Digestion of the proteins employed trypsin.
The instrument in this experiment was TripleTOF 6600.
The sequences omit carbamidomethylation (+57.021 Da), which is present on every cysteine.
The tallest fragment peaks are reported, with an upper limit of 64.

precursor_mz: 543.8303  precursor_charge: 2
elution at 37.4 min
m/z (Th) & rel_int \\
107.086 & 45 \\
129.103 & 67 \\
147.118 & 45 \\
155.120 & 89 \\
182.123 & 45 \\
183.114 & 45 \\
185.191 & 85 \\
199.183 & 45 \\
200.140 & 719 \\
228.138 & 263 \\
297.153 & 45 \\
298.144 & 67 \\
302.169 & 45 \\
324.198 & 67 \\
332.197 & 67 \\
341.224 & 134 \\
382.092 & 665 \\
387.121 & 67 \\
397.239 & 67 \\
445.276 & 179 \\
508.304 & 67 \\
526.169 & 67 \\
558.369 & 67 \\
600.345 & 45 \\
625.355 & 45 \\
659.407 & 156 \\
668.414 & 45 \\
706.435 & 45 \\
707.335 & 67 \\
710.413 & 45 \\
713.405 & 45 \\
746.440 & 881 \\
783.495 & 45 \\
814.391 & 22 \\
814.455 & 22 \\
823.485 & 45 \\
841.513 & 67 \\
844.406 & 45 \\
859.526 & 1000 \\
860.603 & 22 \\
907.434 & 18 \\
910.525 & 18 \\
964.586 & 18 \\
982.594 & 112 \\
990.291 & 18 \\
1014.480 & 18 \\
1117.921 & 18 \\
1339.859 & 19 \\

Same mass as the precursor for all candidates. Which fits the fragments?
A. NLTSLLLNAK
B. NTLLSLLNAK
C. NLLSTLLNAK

Choose C, NLLSTLLNAK. Counting the matched b and y ions gives 5 for A, 3 for B and 8 for C.

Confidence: 0.99
Labelled peaks: 859.53 [y8], 746.44 [y7], 200.14 [a2], 228.14 [b2], 445.28 [y4], 659.41 [y6], 341.22 [b3], 129.10 [y1-H2O], 324.20 [b3-NH3], 332.20 [y3], 558.37 [y5], 841.51 [y8-H2O], 625.36 [b6-NH3]